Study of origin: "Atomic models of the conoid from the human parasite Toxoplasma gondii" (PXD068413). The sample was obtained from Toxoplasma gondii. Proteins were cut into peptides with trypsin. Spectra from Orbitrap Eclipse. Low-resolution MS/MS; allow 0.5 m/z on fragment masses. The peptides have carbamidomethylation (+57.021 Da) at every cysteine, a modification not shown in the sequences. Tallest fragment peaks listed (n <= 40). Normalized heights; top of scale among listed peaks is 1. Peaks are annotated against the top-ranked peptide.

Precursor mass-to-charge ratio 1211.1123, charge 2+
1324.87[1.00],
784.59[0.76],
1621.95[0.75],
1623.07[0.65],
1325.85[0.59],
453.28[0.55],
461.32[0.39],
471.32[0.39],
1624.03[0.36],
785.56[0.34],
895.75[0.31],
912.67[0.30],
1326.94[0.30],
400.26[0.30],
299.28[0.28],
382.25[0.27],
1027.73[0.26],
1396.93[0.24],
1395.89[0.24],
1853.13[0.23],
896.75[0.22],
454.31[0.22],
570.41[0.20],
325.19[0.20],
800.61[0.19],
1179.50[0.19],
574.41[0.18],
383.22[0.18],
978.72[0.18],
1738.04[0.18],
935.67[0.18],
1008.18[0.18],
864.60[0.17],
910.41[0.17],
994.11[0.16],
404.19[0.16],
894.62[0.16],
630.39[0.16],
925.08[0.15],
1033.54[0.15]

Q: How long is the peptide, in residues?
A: Length: 24 residues.

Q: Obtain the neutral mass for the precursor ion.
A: The m/z less the proton mass (1.00728), all multiplied by 2, is 2420.210 Da.

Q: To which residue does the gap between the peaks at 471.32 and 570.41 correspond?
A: For a gap of 99.09, the match is valine (V), with residue mass 99.07.

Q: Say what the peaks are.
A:
404.19 y4
461.32 y5
574.41 y6
784.59 y8
912.67 y9
1027.73 y10
1324.87 y13
1395.89 y14
1621.95 y16
299.28 b3
400.26 b4
471.32 b5
570.41 b6
800.61 b8
894.62 y9-H2O
382.25 b4-H2O
453.28 b5-H2O
785.56 y8 13C
1325.85 y13 13C
1396.93 y14 13C
1623.07 y16 13C

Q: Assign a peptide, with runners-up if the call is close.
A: AVQTAVDDPEAPAEDQPLLGGSLK, probability 99%

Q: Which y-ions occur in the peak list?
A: y4, y5, y6, y8, y9, y10, y13, y14 and y16.